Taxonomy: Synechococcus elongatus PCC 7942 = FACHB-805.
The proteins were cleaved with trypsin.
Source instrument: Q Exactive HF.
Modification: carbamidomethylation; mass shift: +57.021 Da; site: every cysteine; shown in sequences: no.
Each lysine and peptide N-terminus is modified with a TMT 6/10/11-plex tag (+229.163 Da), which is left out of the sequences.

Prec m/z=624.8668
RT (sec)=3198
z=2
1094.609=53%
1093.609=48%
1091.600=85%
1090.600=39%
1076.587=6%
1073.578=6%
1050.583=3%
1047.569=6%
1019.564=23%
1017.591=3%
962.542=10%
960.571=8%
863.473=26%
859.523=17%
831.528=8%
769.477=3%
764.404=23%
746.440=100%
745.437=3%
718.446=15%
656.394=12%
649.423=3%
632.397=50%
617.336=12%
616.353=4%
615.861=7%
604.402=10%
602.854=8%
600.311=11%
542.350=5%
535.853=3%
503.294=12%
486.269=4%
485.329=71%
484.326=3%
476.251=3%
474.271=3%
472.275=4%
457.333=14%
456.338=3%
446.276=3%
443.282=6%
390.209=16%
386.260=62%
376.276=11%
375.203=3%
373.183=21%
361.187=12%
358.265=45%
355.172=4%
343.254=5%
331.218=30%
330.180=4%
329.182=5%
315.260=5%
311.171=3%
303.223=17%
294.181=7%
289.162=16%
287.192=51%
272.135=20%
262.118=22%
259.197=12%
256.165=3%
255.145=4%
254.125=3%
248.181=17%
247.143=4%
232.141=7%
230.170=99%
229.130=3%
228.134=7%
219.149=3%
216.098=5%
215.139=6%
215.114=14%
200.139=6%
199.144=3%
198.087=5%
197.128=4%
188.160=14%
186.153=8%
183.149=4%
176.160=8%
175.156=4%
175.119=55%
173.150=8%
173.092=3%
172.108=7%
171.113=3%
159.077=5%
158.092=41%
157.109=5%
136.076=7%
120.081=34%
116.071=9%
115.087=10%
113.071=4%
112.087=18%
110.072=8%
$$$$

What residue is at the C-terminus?
Arginine (R).

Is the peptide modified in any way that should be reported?
None to report.

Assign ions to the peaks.
112.087 (immonium R-17); 120.081 (immonium F); 157.109 (y1-18); 158.092 (y1-17); 159.077 (int. TG); 175.119 (y1); 197.128 (int. IT-18); 198.087 (int. TGG-18); 199.144 (int. VV); 200.139 (int. NI-28); 215.114 (y2-17); 215.139 (int. IT); 216.098 (int. TGG); 219.149 (int. VF-28); 228.134 (int. NI); 230.170 (cleaved tag); 232.141 (y2); 247.143 (int. VF); 259.197 (a1); 262.118 (int. FN); 272.135 (y3-17); 287.192 (b1); 289.162 (y3); 311.171 (int. NIT-18); 329.182 (int. NIT); 358.265 (a2); 361.187 (int. VFN); 373.183 (y4-17); 375.203 (int. FNI); 386.260 (b2); 390.209 (y4); 457.333 (a3); 474.271 (int. VFNI); 476.251 (int. FNIT); 485.329 (b3); 486.269 (y5-17); 503.294 (y5); 600.311 (y6-17); 604.402 (a4); 615.861 (precursor-18(2+)); 616.353 (precursor-17(2+)); 617.336 (y6); 632.397 (b4); 718.446 (a5); 746.440 (b5); 764.404 (y7); 831.528 (a6); 859.523 (b6); 863.473 (y8); 960.571 (b7); 962.542 (y9); 1017.591 (b8)

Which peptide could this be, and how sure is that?
1. GVVFNITGGR (0.99)

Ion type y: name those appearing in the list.
y1, y2, y3, y4, y5, y6, y7, y8 and y9.

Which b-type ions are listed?
b1, b2, b3, b4, b5, b6, b7 and b8.